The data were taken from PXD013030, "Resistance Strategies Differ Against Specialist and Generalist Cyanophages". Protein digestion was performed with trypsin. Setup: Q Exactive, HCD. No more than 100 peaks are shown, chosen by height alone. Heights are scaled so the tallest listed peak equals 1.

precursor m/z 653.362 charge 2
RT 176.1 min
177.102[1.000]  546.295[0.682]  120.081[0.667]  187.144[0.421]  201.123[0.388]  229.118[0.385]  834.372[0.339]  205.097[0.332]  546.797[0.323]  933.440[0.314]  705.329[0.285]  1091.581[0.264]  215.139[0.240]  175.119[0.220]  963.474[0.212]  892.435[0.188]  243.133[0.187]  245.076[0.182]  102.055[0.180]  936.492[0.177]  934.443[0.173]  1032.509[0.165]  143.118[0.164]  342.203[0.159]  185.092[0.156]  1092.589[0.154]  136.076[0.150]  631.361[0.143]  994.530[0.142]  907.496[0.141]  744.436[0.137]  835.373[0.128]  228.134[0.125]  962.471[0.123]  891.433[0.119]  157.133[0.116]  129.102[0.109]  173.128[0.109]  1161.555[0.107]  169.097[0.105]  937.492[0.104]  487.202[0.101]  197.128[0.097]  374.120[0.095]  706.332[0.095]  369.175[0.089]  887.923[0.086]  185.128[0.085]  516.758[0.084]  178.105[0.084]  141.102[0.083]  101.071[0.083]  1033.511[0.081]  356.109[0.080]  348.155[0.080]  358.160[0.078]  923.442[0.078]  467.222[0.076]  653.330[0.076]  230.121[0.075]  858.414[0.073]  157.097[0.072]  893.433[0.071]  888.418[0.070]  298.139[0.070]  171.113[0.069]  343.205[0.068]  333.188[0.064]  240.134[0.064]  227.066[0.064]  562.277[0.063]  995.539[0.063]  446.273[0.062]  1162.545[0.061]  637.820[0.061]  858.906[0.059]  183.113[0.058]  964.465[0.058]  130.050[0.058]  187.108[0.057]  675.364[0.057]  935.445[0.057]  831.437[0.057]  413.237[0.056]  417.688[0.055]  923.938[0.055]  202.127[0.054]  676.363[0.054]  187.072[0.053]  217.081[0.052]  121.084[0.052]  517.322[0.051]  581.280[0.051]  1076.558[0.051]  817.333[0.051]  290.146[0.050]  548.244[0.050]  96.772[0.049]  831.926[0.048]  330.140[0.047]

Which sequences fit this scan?
TLPSYLNALTGR (99%)

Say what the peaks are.
175.119 -> y1 | 333.188 -> y3 | 446.273 -> y4 | 744.436 -> y7 | 907.496 -> y8 | 994.530 -> y9 | 1091.581 -> y10 | 546.295 -> y10++ | 215.139 -> b2 | 675.364 -> b6 | 197.128 -> b2-H2O | 187.144 -> a2 | 348.155 -> int(PSY) | 136.076 -> imm. Y | 546.797 -> y10++ M+1 | 995.539 -> y9 M+1 | 1092.589 -> y10 M+1

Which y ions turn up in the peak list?
y1, y3, y4, y7, y8, y9 and y10.

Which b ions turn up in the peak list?
b2 and b6.